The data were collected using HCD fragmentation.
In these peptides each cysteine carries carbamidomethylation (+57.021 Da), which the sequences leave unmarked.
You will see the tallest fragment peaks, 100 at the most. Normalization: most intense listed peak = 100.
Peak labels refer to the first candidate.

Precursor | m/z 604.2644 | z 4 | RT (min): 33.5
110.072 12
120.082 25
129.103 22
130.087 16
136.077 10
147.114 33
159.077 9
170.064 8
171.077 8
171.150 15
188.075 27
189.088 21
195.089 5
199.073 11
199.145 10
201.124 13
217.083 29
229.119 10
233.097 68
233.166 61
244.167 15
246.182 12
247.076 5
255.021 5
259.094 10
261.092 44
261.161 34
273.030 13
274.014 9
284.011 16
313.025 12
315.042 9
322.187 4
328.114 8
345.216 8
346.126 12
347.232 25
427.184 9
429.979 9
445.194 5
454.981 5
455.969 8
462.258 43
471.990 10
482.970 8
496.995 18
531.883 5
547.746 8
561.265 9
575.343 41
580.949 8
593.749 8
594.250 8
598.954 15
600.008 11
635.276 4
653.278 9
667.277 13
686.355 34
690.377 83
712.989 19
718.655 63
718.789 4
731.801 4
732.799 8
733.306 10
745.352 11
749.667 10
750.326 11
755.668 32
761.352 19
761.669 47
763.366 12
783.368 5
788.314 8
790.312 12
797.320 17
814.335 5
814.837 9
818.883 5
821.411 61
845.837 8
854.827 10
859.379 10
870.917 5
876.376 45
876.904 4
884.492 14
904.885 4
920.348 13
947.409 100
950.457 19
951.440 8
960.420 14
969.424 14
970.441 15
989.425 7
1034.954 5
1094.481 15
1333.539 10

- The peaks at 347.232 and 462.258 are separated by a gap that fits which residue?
  That is a gap of 115.026, so it matches aspartate (D) (residue mass 115.027).

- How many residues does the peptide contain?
  Length: 20 residues.

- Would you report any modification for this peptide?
  No, none to report.

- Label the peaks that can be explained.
  y_1-18 129.103; y_1-17 130.087; y_1 147.114; a_2 233.097; y_2 246.182; b_2 261.092; internal ESE-18 328.114; internal ESE 346.126; y_3 347.232; internal DIDT 445.194; y_4 462.258; b_13^3 531.883; y_5 575.343; precursor-17^4 600.008; y_6 690.377; y_18^3 718.655; b_12^2 732.799; b_12^2 M+1 733.306; y_19^3 761.669; y_13^2 783.368; b_13-18^2 788.314; b_13^2 797.320; y_7 821.411; b_15^2 920.348; y_8 950.457

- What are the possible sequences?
  MESEEENKKDDEEMDIDTVK (0.99)

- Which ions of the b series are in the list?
  b2, b12, b13 and b15.

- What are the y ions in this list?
  y1, y2, y3, y4, y5, y6, y7, y8, y13, y18 and y19.